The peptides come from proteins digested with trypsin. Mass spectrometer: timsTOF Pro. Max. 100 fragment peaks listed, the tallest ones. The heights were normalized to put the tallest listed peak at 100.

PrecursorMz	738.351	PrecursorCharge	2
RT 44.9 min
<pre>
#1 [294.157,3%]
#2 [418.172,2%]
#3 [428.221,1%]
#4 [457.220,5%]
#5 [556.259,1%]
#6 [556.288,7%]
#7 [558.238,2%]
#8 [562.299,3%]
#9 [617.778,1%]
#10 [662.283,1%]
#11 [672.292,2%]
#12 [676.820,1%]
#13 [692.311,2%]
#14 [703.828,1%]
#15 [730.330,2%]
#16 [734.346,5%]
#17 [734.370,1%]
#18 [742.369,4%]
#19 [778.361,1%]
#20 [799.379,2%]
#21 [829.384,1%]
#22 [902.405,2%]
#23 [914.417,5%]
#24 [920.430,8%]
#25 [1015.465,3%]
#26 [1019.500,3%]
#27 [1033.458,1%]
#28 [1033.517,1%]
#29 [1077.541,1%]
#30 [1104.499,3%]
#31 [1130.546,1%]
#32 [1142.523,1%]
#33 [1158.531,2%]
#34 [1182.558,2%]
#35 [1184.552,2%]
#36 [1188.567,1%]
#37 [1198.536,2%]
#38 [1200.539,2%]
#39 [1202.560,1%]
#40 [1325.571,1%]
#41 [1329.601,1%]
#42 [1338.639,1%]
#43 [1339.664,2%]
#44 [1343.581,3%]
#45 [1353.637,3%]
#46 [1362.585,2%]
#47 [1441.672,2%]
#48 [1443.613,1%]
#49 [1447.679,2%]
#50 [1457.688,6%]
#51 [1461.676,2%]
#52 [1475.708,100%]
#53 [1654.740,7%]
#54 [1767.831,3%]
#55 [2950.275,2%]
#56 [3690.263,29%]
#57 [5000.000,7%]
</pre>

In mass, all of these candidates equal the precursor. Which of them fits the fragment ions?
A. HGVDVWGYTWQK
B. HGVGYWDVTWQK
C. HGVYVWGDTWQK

Candidate C. Number of matched b and y ions: 7 for A, 7 for B and 13 for C.

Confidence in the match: 0.90
Explained peaks:
562.299  y4
734.346  y6
920.430  y7
1019.500  y8
1182.558  y9
1338.639  y11
294.157  b3
457.220  b4
556.288  b5
742.369  b6
914.417  b8
1015.465  b9
1329.601  b11
1475.708  precursor